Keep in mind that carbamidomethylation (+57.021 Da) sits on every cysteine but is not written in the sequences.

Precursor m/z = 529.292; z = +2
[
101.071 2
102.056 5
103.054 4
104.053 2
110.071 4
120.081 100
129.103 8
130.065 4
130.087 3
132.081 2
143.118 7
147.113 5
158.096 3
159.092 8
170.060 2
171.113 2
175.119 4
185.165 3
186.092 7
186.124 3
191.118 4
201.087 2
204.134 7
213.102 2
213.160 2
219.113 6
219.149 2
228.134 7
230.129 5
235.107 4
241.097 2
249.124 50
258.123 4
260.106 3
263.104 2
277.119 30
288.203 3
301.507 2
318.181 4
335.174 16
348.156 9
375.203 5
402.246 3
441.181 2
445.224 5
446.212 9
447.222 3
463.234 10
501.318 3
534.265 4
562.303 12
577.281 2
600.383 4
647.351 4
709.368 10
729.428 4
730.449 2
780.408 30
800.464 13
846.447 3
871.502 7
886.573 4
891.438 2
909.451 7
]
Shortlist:
1. WAAEVVGGLR | 0.90
Formula: C48H76N14O13 | Explained intensity: 13% | Cleavages seen: 8 of 9 | Protein's organism: Gallus gallus | Order not shown by the fragments: none
Annotated peaks: Imm-E 102.056, Imm-W 159.092, y1 175.119, a2 230.129, b2 258.123, y2 288.203, y4 402.246, y5 501.318, y6 600.383, y7 729.428, y8 800.464, y9 871.502
Further peaks fit a co-eluting peptide: FEAFVQMGK (2+, m/z 528.76): y1 147.113, y2 204.134, b2 277.119, y3 335.174, b3 348.156, y4 463.234, y5 562.303, y6 709.368, y7 780.408, y8 909.451

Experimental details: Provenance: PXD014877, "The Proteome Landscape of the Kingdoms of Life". Recorded for this sample: organism: Gallus gallus; fraction: high-pH fraction 7. Proteolysis was carried out with trypsin. The peptide ions were fragmented by HCD; the mass spectrometer was Q Exactive.